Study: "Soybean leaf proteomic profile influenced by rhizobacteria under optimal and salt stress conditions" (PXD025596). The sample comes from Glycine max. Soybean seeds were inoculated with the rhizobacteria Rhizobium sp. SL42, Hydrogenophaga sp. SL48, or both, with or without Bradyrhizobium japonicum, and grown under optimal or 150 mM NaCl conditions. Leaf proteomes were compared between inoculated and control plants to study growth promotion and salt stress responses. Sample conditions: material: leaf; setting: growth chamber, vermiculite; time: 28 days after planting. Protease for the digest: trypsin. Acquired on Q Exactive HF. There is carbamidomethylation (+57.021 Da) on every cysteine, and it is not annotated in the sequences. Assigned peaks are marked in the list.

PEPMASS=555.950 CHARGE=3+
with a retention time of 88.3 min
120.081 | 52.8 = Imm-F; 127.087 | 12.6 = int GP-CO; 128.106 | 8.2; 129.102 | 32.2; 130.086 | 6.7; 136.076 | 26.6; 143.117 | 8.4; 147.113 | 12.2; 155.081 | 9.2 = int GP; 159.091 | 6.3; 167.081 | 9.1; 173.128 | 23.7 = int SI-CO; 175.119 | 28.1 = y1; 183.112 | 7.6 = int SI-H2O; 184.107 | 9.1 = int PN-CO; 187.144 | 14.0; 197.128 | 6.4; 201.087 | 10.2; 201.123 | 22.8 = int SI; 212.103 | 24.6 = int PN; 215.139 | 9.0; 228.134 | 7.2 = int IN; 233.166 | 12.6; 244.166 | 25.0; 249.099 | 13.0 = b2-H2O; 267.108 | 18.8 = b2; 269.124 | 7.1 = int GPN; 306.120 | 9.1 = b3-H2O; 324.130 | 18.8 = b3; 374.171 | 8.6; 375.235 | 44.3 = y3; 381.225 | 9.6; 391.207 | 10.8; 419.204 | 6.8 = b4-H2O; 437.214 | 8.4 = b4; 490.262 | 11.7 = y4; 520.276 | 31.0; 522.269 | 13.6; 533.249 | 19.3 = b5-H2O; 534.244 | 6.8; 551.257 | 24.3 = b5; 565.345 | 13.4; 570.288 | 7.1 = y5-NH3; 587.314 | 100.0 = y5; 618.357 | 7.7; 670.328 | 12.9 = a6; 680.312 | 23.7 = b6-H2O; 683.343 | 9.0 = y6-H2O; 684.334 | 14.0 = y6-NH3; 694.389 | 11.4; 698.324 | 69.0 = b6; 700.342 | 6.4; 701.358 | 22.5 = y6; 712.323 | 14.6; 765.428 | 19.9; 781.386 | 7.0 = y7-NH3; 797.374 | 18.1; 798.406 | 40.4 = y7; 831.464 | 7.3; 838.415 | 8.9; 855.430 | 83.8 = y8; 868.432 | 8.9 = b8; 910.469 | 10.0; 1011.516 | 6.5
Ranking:
* EHGINFIGPNPDSIR (99%)
Monoisotopic mass: 1664.8271 Da; Matched intensity: 67%; Bond coverage: 12 of 14; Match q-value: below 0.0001; Precursor neutral mass: 1664.828 Da
Another precursor seems to contribute: VKEEIEAVAEAIHPK/3 at m/z 554.97, with 147.113 y1, 244.166 y2, 381.225 y3, 565.345 y5, 694.389 y6, 765.428 y7